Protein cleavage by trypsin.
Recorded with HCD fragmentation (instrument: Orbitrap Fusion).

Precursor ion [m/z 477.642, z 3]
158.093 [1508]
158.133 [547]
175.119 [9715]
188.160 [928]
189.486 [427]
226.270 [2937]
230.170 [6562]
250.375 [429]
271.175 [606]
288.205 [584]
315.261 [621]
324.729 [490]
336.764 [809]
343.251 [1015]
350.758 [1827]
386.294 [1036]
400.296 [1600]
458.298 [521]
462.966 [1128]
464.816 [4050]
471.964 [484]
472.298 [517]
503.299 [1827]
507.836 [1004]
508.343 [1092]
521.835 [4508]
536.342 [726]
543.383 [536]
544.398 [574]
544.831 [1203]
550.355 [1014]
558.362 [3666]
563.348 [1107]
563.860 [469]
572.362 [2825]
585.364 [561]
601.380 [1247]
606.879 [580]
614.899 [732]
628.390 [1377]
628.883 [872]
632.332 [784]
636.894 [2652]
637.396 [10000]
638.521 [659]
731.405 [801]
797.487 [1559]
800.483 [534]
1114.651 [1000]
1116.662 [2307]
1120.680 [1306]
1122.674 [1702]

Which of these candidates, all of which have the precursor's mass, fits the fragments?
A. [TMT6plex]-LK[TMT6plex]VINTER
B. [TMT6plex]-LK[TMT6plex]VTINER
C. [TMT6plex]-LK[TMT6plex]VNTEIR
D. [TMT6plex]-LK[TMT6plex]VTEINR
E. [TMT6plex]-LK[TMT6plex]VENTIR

Choice E ([TMT6plex]-LK[TMT6plex]VENTIR). Count of matched b and y ions: 7 for A, 7 for B, 10 for C, 7 for D and 12 for E.

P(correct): 0.99
Annotation:
y1-17	158.093
y1	175.119
intact tag	230.170
y2-17	271.175
y2	288.205
a1	315.261
b1	343.251
b2^2+	350.758
b3^2+	400.296
b4^2+	464.816
p-17^3+	471.964
p-17^3+ M+1	472.298
y4	503.299
b5^2+	521.835
y7^2+	544.831
b6-18^2+	563.348
b6^2+	572.362
y5	632.332
y6	731.405